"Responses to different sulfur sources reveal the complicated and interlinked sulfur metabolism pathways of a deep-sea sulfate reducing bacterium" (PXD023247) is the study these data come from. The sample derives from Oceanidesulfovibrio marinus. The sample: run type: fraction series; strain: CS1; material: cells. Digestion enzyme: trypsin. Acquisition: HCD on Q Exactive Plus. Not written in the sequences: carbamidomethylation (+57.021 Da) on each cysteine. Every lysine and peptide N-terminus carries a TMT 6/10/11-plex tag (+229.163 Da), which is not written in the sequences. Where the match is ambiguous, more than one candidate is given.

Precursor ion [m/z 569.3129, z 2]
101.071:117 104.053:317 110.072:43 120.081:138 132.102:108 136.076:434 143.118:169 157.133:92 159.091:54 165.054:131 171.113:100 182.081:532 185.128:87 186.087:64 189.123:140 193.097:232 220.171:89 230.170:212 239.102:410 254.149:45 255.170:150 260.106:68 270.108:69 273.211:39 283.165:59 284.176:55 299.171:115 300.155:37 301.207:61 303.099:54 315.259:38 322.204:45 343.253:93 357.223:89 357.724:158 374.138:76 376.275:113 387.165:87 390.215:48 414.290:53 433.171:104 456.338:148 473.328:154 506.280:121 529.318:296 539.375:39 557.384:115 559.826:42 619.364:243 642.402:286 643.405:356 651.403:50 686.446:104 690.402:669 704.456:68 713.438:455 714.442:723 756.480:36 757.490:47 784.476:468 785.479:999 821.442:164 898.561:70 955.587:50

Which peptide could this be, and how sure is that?
FELAMQGI
Match confidence: firm
Other contenders: none close

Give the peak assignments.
{"y1+": 132.102, "y2+": 189.123, "b2+": 506.280, "b3+": 619.364, "b4+": 690.402, "b5+": 821.442, "y2-H2O+": 171.113, "y3-H2O+": 299.171, "y3-NH3+": 300.155, "imm Q": 101.071, "imm M": 104.053, "imm F": 120.081, "cleaved tag": 230.170}

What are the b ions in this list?
b2, b3, b4 and b5.

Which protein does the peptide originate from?
Peptidase M48 (E8L03_08090, A0ABX6NH11), residues 294 to 301; it is shared, with other genes numbering 1.

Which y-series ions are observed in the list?
y1 and y2.

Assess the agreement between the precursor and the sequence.
theoretical_mz=569.3124; error=+0.9 ppm.